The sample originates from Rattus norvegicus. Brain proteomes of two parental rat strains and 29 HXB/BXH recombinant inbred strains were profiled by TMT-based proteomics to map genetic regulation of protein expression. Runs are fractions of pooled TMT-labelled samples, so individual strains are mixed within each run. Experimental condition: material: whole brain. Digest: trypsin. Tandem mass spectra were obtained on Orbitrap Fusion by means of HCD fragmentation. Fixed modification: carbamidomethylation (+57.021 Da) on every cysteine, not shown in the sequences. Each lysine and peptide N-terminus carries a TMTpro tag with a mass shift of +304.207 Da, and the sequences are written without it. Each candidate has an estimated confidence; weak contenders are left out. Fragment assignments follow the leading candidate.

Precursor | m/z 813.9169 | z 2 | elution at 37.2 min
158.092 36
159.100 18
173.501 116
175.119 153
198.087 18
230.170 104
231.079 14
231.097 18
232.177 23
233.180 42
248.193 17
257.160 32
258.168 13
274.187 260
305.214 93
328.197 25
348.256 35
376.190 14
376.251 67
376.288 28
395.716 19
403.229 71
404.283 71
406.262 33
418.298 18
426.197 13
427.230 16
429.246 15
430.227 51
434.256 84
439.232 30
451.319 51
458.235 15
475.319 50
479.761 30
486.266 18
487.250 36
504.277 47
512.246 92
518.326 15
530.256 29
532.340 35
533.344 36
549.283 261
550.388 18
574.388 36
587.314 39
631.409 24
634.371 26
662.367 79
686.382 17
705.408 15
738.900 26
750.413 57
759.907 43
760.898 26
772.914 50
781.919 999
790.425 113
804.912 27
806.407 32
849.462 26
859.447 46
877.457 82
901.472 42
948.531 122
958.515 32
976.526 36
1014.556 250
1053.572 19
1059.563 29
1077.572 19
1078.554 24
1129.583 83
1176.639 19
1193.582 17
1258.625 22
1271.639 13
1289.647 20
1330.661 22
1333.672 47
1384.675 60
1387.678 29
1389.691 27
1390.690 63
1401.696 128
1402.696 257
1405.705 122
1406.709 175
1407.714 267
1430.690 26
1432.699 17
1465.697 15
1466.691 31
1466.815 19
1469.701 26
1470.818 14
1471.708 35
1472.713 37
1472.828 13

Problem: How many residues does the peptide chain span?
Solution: Its length is 11 residues.

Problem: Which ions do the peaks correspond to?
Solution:
158.092: y1-NH3
175.119: y1
257.160: y2-NH3
274.187: y2
305.214: whole tag
403.229: y3
406.262: a1
434.256: b1
486.266: y4-H2O
487.250: y4-NH3
504.277: y4
549.283: b2
587.314: y5-CH4SO
634.371: a3
662.367: b3
686.382: y6-CH4SO
781.919: p-CH4SO^2+
790.425: b4
804.912: p-H2O^2+
849.462: a5
859.447: b5-H2O
877.457: b5
901.472: y8-CH4SO
948.531: a6
958.515: b6-H2O
976.526: b6
1014.556: y9-CH4SO
1059.563: b7-CH4SO
1078.554: y9
1129.583: y10-CH4SO
1193.582: y10
1289.647: b9-CH4SO

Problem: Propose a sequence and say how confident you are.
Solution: EDIQSVM[Oxidation]TEVR (0.99)

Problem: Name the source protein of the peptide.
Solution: Coatomer subunit beta (Copb1, P23514), residues 470 to 480.